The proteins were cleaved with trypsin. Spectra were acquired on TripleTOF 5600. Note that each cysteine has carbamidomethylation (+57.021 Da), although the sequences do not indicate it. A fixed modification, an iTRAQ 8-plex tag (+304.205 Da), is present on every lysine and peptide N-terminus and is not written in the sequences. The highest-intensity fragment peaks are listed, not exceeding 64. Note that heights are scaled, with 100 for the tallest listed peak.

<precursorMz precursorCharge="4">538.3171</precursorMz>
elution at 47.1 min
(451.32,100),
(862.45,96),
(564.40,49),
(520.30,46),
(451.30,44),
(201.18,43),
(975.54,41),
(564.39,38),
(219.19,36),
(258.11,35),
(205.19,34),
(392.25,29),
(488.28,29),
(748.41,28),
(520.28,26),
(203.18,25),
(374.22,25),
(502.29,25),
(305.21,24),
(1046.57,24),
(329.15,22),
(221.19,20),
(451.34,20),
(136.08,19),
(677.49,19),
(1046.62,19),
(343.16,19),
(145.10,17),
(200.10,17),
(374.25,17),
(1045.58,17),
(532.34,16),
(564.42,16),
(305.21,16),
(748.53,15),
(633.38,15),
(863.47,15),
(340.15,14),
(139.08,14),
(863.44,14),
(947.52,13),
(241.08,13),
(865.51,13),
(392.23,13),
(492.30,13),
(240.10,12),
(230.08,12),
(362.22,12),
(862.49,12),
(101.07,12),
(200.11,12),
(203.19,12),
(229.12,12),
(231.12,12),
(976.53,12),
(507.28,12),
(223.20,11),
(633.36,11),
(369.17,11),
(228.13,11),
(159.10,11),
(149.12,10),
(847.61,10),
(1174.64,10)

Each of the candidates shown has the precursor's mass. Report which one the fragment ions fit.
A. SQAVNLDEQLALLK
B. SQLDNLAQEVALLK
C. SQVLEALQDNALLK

SQLDNLAQEVALLK, candidate B. b and y ions that find a matching peak: 6 for A, 13 for B and 6 for C.

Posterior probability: 99%
Peaks accounted for: y1 451.32, b5 862.45, y2 564.40, b2 520.30, b6 975.54, b1 392.25, b4 748.41, b2-18 502.29, cleaved tag 305.21, b7 1046.57, int(AQE) 329.15, y3 677.49, y4 748.53, b3 633.38, a2 492.30, immonium Q 101.07, y5 847.61, b8 1174.64